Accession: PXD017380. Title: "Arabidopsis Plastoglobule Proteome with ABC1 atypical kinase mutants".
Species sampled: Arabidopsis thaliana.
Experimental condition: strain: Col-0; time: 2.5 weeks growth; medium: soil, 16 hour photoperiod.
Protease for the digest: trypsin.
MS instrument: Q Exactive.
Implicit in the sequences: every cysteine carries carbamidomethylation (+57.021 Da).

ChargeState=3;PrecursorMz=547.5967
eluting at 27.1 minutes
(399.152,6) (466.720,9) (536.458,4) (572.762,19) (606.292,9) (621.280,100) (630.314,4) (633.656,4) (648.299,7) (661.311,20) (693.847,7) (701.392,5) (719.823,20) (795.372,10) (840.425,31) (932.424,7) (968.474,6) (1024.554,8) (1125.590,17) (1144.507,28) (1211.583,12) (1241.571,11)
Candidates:
1. AINTPPDHFSADEAR (confidence 90%)
Precursor error: +5.6 ppm; Intensity explained: 61%; Observed mass: 1639.768 Da
Assignments:
y6: 648.299
y7 +F: 795.372
y8 +H: 932.424
y8 2+: 466.720
y10 +PD: 1144.507
y10 2+: 572.762
y11 +P: 1241.571
y11 2+: 621.280
y13-H2O 2+: 719.823